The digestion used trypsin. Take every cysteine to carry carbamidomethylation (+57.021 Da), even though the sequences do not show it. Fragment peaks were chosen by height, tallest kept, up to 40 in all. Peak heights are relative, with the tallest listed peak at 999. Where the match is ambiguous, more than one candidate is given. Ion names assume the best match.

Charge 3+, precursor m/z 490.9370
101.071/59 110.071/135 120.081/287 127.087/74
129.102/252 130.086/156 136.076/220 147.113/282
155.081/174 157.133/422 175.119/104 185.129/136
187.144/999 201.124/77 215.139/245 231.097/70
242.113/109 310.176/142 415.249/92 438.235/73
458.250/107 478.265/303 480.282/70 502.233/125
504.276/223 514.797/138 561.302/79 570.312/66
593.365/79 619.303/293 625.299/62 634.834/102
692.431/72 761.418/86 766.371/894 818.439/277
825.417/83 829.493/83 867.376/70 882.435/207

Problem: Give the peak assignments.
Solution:
* 110.071 = imm(H)
* 129.102 = y1-H2O
* 130.086 = y1-NH3
* 136.076 = imm(Y)
* 147.113 = y1
* 157.133 = a2
* 185.129 = b2
* 415.249 = y7 2+
* 480.282 = y4
* 514.797 = y10 2+
* 570.312 = y11-H2O 2+
* 593.365 = y5
* 634.834 = y12-H2O 2+
* 692.431 = y6
* 829.493 = y7

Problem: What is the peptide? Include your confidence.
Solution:
1. ALEEAGAHVIYGIK (0.99)

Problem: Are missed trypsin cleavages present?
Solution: Missed cleavages: none.

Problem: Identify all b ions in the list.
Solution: b2.

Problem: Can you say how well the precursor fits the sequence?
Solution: The error is +0.9 ppm, given a calculated m/z of 490.9366.